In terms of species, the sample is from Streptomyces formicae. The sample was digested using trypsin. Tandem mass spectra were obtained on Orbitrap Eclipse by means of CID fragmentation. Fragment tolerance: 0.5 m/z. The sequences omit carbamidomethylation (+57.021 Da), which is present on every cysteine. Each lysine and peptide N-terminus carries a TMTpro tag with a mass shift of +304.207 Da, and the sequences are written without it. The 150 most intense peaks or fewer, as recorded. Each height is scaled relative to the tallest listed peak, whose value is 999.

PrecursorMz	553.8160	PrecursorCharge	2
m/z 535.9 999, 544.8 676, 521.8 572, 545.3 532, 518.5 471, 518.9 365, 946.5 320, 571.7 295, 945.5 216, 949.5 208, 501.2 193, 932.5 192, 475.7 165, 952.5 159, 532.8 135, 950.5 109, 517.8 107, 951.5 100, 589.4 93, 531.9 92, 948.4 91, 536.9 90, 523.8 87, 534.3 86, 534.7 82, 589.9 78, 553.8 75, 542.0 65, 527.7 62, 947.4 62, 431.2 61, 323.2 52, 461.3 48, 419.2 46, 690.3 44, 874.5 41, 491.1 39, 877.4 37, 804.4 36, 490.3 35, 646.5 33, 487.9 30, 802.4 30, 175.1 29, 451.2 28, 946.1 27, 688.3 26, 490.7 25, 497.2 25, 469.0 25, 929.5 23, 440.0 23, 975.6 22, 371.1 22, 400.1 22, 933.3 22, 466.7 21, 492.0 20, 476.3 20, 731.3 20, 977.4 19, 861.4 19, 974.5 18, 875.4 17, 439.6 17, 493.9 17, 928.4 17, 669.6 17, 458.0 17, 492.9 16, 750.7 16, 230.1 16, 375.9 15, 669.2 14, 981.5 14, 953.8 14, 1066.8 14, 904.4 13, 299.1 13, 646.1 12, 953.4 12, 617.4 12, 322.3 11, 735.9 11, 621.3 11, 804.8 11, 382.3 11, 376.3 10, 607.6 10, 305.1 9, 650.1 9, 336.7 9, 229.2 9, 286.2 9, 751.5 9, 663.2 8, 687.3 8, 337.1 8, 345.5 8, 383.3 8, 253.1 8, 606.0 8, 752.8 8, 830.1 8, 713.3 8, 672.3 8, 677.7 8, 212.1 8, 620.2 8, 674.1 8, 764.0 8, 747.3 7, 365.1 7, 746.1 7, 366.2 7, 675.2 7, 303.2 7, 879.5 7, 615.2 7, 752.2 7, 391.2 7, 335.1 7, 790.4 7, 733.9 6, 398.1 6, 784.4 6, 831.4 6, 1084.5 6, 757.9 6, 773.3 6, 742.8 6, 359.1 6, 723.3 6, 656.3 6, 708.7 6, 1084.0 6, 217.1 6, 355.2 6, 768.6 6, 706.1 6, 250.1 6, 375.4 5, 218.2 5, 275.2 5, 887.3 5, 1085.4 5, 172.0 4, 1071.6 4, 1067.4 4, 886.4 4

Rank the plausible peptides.
NAVTNGAR (secure)

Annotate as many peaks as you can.
  175.1 y1
  400.1 y4-17
  419.2 b1
  490.3 b2
  501.2 y5-17
  518.5 y5
  544.8 precursor-18^2
  589.4 b3
  688.3 y7
  690.3 b4
  804.4 b5
  932.5 b7
  933.3 b7 M+1

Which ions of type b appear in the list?
b1, b2, b3, b4, b5 and b7.